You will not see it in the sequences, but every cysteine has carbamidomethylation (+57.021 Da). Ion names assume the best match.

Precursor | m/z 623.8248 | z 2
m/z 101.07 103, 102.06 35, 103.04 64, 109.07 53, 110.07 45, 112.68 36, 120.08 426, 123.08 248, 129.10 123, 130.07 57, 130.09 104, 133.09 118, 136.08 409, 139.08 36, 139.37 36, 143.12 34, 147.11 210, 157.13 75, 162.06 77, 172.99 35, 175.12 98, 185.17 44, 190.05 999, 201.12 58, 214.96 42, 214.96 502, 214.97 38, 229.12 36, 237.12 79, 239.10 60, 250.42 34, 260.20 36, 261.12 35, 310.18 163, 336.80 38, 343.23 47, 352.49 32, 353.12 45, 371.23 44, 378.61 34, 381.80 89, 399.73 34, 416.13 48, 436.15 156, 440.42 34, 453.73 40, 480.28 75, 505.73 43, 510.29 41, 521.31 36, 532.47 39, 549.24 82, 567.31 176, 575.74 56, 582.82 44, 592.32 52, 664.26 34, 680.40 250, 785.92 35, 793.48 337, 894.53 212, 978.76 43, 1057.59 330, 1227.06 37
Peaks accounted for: y1-H2O = 129.10, y1-NH3 = 130.09, immonium Y = 136.08, y1 = 147.11, a1 = 162.06, b1 = 190.05, int. LS = 201.12, y2 = 310.18, b2 = 353.12, int. LLSG = 371.23, b3-H2O = 436.15, y4 = 480.28, b4-H2O = 549.24, y5 = 567.31, y6 = 680.40, y7 = 793.48, y8 = 894.53, y9 = 1057.59
Best hit: (+42.01)-M(+15.99)YTLLSGLYK
Certainty: almost certain, 99%
Modified residues: acetylation on the N-terminus and oxidation on M1
Elemental formula: C58H91N11O17S
Monoisotopic mass: 1245.6315 Da
Precursor error: +2.8 ppm
Matched intensity: 54%
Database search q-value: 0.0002
Protein match: ADP-ribosylation factor-related protein 1 (ARFRP1, Q13795)
Location: 1-10
Taxon: Homo sapiens
Order not shown by the fragments: G7-L8

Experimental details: Derived from Homo sapiens. The sample: strain: HEK293; material: cell lysate pull-down (bound fraction); extract: nanotrap immunoprecipitation. Proteolysis was carried out with trypsin. Acquisition instrument: Q Exactive HF. The software merged each recognised isotope cluster into one peak at charge 1.